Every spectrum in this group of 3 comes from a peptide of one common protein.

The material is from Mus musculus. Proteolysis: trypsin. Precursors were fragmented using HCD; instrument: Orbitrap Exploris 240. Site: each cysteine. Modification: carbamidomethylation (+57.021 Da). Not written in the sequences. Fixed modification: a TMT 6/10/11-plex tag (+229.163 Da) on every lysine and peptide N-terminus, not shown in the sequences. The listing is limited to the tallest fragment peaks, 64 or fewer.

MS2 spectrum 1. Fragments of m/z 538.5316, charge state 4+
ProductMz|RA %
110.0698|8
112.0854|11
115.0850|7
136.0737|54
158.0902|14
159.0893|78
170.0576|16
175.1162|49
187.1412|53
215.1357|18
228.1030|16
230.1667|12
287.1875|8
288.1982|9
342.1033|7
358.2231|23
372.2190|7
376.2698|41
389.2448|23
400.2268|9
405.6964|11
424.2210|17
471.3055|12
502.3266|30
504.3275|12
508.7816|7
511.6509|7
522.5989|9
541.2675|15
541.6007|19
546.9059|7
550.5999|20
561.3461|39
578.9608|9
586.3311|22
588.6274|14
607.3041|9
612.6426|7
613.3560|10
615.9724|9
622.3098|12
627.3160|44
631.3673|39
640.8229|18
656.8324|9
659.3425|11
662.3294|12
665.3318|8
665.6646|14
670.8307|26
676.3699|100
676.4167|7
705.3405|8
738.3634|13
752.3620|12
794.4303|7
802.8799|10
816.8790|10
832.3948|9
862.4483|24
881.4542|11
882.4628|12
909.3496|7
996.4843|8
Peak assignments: {"112.0854": "immonium R-NH3", "136.0737": "immonium Y", "158.0902": "y1-NH3", "175.1162": "y1", "187.1412": "int LT-CO", "215.1357": "int LT", "230.1667": "tag ion", "287.1875": "b1", "288.1982": "y2", "358.2231": "b2", "372.2190": "y3-NH3", "389.2448": "y3", "424.2210": "b9^3", "471.3055": "b3", "502.3266": "y4", "522.5989": "y12^3", "550.5999": "b12^3", "586.3311": "b4", "613.3560": "y5-H2O", "622.3098": "y15^3", "627.3160": "b9-NH3^2", "631.3673": "y5", "640.8229": "y10^2", "670.8307": "b10-NH3^2", "705.3405": "y11^2", "752.3620": "b11-NH3^2", "794.4303": "y6", "816.8790": "b12-NH3^2", "832.3948": "y13-NH3^2", "881.4542": "y7", "882.4628": "y7+i", "996.4843": "y8"}
Best candidate: GALDREQRDSYELTLR (99%)

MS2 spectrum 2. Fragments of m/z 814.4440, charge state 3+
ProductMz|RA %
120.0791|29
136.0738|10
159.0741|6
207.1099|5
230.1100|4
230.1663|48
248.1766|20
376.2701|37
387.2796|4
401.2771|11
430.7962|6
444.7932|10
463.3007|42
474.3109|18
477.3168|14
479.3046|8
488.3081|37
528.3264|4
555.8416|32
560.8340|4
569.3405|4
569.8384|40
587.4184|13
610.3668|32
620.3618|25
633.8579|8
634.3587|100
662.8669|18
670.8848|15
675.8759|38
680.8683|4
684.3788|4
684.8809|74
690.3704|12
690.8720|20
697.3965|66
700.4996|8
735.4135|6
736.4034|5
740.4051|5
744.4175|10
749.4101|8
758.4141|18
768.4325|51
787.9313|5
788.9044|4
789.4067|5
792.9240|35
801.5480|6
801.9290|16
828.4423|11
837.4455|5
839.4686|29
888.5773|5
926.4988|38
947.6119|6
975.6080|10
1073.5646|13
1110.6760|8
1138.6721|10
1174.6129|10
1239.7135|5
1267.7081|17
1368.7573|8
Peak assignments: {"120.0791": "immonium F", "136.0738": "immonium Y", "159.0741": "int SA", "230.1100": "int SAA", "230.1663": "tag ion", "376.2701": "y1", "401.2771": "b3^2", "444.7932": "b4^2", "463.3007": "y2", "479.3046": "b5-H2O^2", "488.3081": "b5^2", "560.8340": "b6-H2O^2", "569.8384": "b6^2", "587.4184": "b1", "610.3668": "y3", "634.3587": "b7^2", "675.8759": "b8-H2O^2", "684.8809": "b8^2", "697.3965": "y4", "700.4996": "b2", "749.4101": "b9-H2O^2", "758.4141": "b9^2", "768.4325": "y5", "792.9240": "b10-H2O^2", "801.5480": "b3", "801.9290": "b10^2", "828.4423": "b11-H2O^2", "837.4455": "b11^2", "839.4686": "y6", "888.5773": "b4", "926.4988": "y7", "947.6119": "a5", "975.6080": "b5", "1073.5646": "y8", "1110.6760": "a6", "1138.6721": "b6", "1174.6129": "y9", "1239.7135": "a7", "1267.7081": "b7", "1368.7573": "b8"}
Best candidate: KLTSSYETFSAASFSK (99%)

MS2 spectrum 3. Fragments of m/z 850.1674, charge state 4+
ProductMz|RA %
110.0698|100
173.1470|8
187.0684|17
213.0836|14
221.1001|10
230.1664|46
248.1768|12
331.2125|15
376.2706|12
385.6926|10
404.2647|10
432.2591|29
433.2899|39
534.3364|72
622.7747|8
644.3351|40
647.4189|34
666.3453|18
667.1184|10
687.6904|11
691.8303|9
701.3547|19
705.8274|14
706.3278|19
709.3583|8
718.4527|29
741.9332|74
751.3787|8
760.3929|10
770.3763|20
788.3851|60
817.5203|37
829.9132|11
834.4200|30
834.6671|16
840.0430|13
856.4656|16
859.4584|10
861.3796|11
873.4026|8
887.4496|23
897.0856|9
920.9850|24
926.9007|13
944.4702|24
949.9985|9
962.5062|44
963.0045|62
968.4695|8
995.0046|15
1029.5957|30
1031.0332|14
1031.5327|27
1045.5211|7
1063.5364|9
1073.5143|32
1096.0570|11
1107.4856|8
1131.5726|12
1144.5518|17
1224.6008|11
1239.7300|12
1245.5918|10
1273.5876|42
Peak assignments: {"110.0698": "immonium H", "187.0684": "int GE", "213.0836": "int PD", "230.1664": "tag ion", "331.2125": "b1", "376.2706": "y1", "404.2647": "a2", "432.2591": "b2", "433.2899": "y2", "534.3364": "y3", "644.3351": "b4", "647.4189": "y4", "701.3547": "b5", "705.8274": "b12^2", "706.3278": "b12^2+i", "718.4527": "y5", "741.9332": "y12^2", "760.3929": "a6", "770.3763": "b6-H2O", "788.3851": "b6", "817.5203": "y6", "856.4656": "y14^2", "859.4584": "a7", "887.4496": "b7", "920.9850": "y15^2", "944.4702": "b8", "1029.5957": "y8", "1045.5211": "a9", "1073.5143": "b9", "1144.5518": "b10", "1239.7300": "y10", "1245.5918": "a11", "1273.5876": "b11"}
Best candidate: TTPDGSVGEAEHM(ox)ENDSRPLPDVALTGK (99%)

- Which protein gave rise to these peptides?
  Protocadherin 7 (Pcdh7, A0A0A6YY83).

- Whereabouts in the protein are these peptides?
  GALDREQRDSYELTLR (264-279), TTPDGSVGEAEHMENDSRPLPDVALTGK (1116-1143), KLTSSYETFSAASFSK (1208-1223).

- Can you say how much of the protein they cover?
  60 of the 1255 residues, or 5%.